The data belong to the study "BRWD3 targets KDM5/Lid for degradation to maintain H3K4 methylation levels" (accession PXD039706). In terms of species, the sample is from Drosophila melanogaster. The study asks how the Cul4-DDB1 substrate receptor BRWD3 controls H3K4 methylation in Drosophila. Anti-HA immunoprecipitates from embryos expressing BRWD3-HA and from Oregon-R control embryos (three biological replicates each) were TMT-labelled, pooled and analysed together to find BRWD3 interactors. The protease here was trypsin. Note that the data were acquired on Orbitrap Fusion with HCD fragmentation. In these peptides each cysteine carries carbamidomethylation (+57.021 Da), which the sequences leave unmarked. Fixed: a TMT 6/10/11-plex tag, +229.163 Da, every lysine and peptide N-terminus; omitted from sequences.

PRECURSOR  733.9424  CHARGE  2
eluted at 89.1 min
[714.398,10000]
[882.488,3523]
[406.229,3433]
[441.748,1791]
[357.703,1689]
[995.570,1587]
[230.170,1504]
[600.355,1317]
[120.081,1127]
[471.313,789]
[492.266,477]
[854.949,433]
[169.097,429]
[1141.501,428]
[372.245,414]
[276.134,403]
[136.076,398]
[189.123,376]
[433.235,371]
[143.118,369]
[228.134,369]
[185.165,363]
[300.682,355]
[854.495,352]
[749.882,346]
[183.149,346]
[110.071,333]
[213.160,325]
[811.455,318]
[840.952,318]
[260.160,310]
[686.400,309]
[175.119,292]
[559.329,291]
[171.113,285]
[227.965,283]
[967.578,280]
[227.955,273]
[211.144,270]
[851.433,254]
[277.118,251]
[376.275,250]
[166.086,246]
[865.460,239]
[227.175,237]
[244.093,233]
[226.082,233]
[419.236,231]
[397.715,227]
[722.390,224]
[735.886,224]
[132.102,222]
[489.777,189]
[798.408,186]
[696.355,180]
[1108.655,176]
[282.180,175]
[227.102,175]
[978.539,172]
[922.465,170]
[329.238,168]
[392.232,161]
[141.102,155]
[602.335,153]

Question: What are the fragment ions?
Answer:
132.102 y1
141.102 int. PA-CO
169.097 int. PA
171.113 y2-H2O
185.165 int. IV-CO
189.123 y2
213.160 int. IV
226.082 int. EN-H2O
227.175 int. II
228.134 int. VAG
230.170 whole tag
244.093 int. EN
260.160 y3
282.180 int. PAI
372.245 b2
471.313 b3
600.355 b4
686.400 a5
714.398 b5
811.455 b6
854.495 a7
865.460 b7-NH3
882.488 b7
967.578 a8
978.539 b8-NH3
995.570 b8
1108.655 b9

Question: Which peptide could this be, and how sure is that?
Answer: AAVENPAIIVAGL - 99%

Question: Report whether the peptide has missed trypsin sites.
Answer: There are none.

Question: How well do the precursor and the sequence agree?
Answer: Referenced to the computed m/z of 733.9426, the error is -0.3 ppm.